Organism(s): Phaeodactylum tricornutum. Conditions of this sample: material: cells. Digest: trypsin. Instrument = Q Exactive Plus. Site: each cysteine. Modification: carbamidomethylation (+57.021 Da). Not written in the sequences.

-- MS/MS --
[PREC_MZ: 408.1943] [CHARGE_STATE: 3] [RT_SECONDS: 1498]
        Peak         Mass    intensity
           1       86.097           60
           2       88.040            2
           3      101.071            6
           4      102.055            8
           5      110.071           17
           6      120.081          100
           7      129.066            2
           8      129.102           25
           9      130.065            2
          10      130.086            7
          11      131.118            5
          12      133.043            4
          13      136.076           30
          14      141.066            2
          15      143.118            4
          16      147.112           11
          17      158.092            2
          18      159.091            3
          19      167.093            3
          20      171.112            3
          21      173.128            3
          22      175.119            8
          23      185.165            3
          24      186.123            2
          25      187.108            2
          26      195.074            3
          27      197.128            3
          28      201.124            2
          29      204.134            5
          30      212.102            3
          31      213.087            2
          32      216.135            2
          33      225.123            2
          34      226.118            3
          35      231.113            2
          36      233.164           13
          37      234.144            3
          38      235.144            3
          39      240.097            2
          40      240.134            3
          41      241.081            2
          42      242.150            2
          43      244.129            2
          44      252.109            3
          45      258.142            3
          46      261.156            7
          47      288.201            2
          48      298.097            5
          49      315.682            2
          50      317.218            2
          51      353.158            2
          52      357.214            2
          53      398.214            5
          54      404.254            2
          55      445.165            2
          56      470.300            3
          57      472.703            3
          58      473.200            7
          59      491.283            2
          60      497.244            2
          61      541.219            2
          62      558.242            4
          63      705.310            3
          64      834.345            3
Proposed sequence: FLQEFCHNK
Match probability: 0.99
Precursor error: +0.8 ppm
Matched intensity: 68%
Order not fixed by the main ion series: F1-L2, H7-N8
Fragment ions:
- 86.10: imm L/I
- 101.07: imm Q
- 102.06: imm E
- 110.07: imm H
- 120.08: imm F
- 129.10: y1-H2O
- 130.09: y1-NH3
- 133.04: imm C(cam)
- 147.11: y1
- 233.16: a2
- 242.15: int(LQ)
- 244.13: y2-NH3
- 252.11: int(HN)
- 261.16: b2
- 298.10: int(CH)
- 353.16: y5++
- 398.21: y3
- 445.17: int(FCH)
- 472.70: b7-H2O++
- 473.20: b7-NH3++
- 541.22: y4-NH3
- 558.24: y4
- 705.31: y5
- 834.35: y6